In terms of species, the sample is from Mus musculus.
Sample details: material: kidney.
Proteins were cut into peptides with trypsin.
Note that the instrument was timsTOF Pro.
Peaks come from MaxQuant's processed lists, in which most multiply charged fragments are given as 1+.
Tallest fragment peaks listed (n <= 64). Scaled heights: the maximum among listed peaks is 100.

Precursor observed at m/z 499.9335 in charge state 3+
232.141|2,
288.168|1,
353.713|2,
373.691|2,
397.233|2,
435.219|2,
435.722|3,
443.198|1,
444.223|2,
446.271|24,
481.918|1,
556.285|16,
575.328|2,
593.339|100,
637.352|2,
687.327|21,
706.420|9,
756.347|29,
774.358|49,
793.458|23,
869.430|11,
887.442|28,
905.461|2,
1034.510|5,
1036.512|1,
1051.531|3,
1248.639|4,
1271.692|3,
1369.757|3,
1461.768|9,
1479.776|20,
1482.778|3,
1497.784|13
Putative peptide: EPPHLMSIFK(hib)GR
Certainty: 0.90
Formula: C68H108N18O18S | Theoretical neutral mass: 1496.7810 Da | Precursor error: -1.5 ppm | Backbone bonds with an ion: 6 of 11 | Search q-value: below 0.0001 | Protein match: Villin-1 (Vil1, Q62468) | Protein positions: 484-495 | Taxon: Mus musculus | Precursor neutral mass: 1496.779 Da | Stretches of unproven order: E1-P2, P3-M6, G11-R12
Peak annotations: 232.141 -> y2, 353.713 -> y5++, 397.233 -> y6++, 443.198 -> b4-H2O, 444.223 -> b8-H2O++, 446.271 -> y3, 556.285 -> b5-H2O, 575.328 -> y4-H2O, 593.339 -> y4, 687.327 -> b6-H2O, 706.420 -> y5, 774.358 -> b7-H2O, 793.458 -> y6, 887.442 -> b8-H2O, 905.461 -> b8, 1034.510 -> b9-H2O, 1248.639 -> b10-H2O, 1271.692 -> y10, 1497.784 -> p